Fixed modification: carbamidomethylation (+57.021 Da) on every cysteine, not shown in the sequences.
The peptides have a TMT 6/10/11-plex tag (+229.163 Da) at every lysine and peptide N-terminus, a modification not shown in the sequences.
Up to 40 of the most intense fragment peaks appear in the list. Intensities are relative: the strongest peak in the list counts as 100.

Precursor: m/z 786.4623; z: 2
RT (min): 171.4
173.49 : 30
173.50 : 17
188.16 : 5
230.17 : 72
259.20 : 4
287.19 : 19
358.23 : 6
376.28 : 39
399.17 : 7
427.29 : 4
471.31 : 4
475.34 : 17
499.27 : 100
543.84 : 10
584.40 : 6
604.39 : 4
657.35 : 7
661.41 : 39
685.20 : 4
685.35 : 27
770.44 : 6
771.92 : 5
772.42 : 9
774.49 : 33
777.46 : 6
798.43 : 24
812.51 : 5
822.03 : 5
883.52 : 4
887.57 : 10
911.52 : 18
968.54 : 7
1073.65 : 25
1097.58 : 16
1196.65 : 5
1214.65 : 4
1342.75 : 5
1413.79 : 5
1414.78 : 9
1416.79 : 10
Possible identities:
1. GPDWILGEVK [high]
PTMs: only the fixed ones
Theoretical neutral mass: 1570.9125 Da
Observed mass: 1570.910 Da
Peaks accounted for:
230.17	cleaved tag
259.20	a1
287.19	b1
376.28	y1
399.17	int(PDW)
475.34	y2
499.27	b3
604.39	y3
657.35	a4
661.41	y4
685.35	b4
770.44	a5
774.49	y5
777.46	parent-H2O^2
798.43	b5
883.52	a6
887.57	y6
911.52	b6
968.54	b7
1073.65	y7
1097.58	b8
1196.65	b9

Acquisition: The sample analysed here came from Sus scrofa domesticus. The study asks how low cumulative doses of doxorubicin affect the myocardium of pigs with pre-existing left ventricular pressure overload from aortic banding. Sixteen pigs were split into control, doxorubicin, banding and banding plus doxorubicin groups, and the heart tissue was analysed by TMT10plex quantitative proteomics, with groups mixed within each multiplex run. Proteins were proteolysed with trypsin. Mass spectrometer: Orbitrap Fusion. Fragmentation method: HCD.